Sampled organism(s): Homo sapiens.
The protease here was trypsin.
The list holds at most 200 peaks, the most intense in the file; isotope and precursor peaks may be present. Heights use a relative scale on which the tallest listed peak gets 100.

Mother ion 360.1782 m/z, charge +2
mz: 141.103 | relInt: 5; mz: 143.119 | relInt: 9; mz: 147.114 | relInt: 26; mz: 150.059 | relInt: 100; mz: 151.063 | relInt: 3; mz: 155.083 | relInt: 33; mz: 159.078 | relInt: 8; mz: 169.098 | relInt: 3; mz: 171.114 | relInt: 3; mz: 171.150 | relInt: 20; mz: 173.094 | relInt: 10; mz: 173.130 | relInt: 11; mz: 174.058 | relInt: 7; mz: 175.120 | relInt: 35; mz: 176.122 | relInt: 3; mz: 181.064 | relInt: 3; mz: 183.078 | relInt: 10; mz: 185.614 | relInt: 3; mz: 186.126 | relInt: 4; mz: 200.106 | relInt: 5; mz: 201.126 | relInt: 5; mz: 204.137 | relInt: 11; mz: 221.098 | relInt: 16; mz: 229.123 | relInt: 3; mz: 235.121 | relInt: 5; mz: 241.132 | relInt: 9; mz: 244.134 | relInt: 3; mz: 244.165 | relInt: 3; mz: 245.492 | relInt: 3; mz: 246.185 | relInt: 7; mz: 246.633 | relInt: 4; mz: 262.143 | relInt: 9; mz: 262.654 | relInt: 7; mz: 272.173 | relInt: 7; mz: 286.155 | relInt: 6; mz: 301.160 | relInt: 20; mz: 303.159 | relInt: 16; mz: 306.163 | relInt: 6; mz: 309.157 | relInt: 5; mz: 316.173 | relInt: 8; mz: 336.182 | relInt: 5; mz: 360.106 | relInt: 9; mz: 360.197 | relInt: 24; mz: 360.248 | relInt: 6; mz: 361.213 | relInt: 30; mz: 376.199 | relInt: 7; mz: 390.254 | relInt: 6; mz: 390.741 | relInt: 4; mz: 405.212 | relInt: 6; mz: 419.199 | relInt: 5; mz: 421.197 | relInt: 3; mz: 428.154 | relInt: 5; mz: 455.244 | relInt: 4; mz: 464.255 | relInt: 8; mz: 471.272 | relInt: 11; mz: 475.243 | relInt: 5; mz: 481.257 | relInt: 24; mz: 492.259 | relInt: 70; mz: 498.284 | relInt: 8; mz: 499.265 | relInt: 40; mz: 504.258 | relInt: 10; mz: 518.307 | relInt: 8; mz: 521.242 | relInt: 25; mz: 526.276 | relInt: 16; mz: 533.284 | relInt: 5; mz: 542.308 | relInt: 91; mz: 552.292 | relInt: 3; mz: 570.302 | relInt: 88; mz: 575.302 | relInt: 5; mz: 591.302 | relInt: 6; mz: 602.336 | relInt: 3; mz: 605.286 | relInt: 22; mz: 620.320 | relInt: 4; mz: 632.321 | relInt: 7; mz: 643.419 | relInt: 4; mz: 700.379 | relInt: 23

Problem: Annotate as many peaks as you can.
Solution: 150.059: y1 | 151.063: y1 13C | 221.098: y2 | 241.132: b5-H2O 2+ | 301.160: b3 | 419.199: y4 | 471.272: a5 | 481.257: b5-H2O | 499.265: b5 | 542.308: a6 | 552.292: b6-H2O | 570.302: b6 | 575.302: y5 | 632.321: y6

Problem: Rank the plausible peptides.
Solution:
1) SGRPTAM, 95%

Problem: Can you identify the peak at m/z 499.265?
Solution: You are looking at b5 at m/z 499.265, which corresponds to the first 5 residues (SGRPT), charge 1+.

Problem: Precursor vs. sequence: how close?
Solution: Using the theoretical m/z of 360.1789, one obtains an error of -1.9 ppm.

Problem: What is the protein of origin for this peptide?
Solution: LIM domain only protein 7 (LMO7, Q8WWI1), residues 1677 to 1683.